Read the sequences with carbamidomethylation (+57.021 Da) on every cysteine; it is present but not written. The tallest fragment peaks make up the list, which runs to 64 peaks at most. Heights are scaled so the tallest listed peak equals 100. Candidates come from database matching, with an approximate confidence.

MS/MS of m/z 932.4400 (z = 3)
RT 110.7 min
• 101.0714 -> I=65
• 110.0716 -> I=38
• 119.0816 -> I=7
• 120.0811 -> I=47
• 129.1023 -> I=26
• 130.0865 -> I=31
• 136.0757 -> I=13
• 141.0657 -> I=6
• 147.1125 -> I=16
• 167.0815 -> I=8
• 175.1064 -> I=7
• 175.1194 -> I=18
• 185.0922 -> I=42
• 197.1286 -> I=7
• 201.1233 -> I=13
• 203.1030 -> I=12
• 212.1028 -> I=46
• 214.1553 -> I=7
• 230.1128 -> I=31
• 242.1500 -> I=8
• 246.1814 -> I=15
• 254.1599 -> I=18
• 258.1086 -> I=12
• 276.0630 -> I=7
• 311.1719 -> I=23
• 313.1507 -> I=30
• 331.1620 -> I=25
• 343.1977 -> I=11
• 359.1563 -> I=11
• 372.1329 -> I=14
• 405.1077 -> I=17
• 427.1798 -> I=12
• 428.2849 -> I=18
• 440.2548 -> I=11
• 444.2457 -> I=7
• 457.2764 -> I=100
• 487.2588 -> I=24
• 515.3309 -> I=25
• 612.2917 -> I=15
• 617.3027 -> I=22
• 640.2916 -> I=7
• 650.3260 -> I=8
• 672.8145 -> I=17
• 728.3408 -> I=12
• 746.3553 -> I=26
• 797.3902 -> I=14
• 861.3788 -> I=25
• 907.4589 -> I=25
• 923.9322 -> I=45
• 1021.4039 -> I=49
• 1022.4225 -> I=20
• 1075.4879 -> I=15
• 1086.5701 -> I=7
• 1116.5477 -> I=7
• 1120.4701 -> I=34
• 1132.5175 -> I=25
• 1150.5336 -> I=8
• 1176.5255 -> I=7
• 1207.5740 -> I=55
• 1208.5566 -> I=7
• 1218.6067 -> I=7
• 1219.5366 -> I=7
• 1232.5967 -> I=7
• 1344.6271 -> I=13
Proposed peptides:
1. TTQLGPGRFQMTQEVVCDECPNVK isolated at M+1 - 85%
2. other - 15%
Mods: only the fixed ones
Formula: C116H188N34O40S3
Calculated monoisotopic mass: 2793.2884 Da
Protein: DnaJ homolog subfamily B member 11 (DNAJB11, Q9UBS4)
Position in protein: 177-200
Order taken from the database: G5-Q10, M11-E14, P21-N22
Ion assignments: 101.0714 imm. Q | 120.0811 imm. F | 129.1023 y1-H2O+ | 130.0865 y1-NH3+ | 147.1125 y1+ | 175.1064 a2+ | 185.0922 b2-H2O+ | 203.1030 b2+ | 212.1028 PN internal | 214.1553 QL-CO internal | 230.1128 TQ internal | 242.1500 QL internal | 246.1814 y2+ | 258.1086 QE internal | 276.0630 CD internal | 311.1719 PNV internal | 313.1507 b3-H2O+ | 331.1620 b3+ | 343.1977 y3-NH3+ | 359.1563 TQE internal | 372.1329 CPN internal | 405.1077 CDE internal | 440.2548 y4-NH3+ | 444.2457 b4+ | 457.2764 y4+ | 617.3027 y5+ | 728.3408 y6-H2O+ | 746.3553 y6+ | 861.3788 y7+ | 1021.4039 y8+ | 1086.5701 b10+ | 1120.4701 y9+ | 1219.5366 y10+
Probably mixed in: EPFFHGQDNYDQLVR (2+), giving 175.1194 y1+ | 515.3309 y4+ | 907.4589 y7+ | 1207.5740 y10+ | 1344.6271 y11+

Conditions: Sample origin: Homo sapiens. Conditions of this sample: material: fibroblast cells; treatment: interleukin 1-beta; extract: nuclear protein fraction; method: data-dependent LC-MS/MS, Q Exactive, label-free. The enzyme used for digestion was trypsin. The method of fragmentation was HCD.